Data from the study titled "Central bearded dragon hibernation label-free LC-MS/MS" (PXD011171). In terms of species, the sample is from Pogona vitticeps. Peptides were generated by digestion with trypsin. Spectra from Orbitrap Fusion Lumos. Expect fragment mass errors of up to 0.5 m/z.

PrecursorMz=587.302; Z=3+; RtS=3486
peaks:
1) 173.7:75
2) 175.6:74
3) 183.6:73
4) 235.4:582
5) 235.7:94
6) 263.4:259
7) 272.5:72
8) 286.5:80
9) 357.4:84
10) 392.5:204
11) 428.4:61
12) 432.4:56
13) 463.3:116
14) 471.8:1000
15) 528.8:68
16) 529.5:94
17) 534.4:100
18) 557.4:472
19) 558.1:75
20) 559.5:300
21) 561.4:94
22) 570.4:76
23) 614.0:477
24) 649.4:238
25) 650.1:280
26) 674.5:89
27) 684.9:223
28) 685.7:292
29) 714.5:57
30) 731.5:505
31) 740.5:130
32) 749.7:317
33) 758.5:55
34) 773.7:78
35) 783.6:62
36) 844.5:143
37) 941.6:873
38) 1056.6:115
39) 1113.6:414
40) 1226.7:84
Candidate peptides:
  DFEAALGDPIGLEKER (0.99)
PTMs: none; Calculated monoisotopic mass: 1758.8788 Da; Bond coverage: 12 of 15; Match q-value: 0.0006; Protein: Sorbin and SH3 domain-containing protein 1 isoform X1 (SORBS1, A0ABM5FZZ8); Order not shown by the fragments: D1-F2, K14-R16
Fragment ions: a2 235.4; b2 263.4; b3 392.5; y3 432.4; b4 463.3; y8^2 471.8; y9^2 528.8; b5 534.4; y10^2 557.4; y4 561.4; y11^2 614.0; y12^2 649.4; y5 674.5; y13^2 684.9; y6-17 714.5; y6 731.5; y14-18^2 740.5; y14^2 749.7; y7 844.5; y8 941.6; y9 1056.6; y10 1113.6; y11 1226.7